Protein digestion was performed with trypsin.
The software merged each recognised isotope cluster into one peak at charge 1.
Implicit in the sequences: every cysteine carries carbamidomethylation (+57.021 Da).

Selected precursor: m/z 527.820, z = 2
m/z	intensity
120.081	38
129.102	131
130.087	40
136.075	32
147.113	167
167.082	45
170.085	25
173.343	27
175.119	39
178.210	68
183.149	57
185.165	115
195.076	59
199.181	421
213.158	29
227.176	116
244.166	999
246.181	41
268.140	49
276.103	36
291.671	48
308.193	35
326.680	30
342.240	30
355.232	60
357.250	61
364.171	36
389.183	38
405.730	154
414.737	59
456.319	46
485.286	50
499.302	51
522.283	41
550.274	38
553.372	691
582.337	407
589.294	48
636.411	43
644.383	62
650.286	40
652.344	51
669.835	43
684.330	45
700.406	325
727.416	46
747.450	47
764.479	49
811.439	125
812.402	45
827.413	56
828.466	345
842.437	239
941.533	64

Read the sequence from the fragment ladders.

The neutral mass of the precursor (m/z 527.820, 2+) is 1053.625 Da.

The y-ion series, read from the C-terminus, with a start of 19.018 (water plus a proton):
y1 147.113: +128.095 = K
y2 246.181: +99.068 = V
y4 456.319: +210.138 = a gap consistent with L/I + P
y5 553.372: +97.053 = P
y6 700.406: +147.034 = M(+15.99)
y7 828.466: +128.060 = Q
From the last y ion up to MH+: 226.17 = a mass that would fit L/I + L/I

The b ladder begins at 1.007 (a proton) and is read from the N-terminus:
b2 227.176: +226.169 = a mass that would fit L/I + L/I
b3 355.232: +128.056 = Q

Sequence with mass gaps: [226.169 Da]QM[Oxidation]P[210.138 Da]VK.

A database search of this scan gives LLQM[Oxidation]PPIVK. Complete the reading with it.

226.169 = LL (calculated 226.168)
210.138 = PI (calculated 210.137)
Whole peptide: calculated 1053.626 Da, measured 1053.625.

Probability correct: 99%
Peak assignments:
  147.113 y1
  246.181 y2
  456.319 y4
  553.372 y5
  700.406 y6
  828.466 y7
  414.737 y7^2
  227.176 b2
  355.232 b3
  129.102 y1-H2O
  130.087 y1-NH3
  342.240 y3-NH3
  636.411 y6-CH4SO
  811.439 y7-NH3
  199.181 a2
  185.165 int(IV-CO)
  213.158 int(IV)
  276.103 int(QM[Oxidation])
  389.183 int(LQM[Oxidation])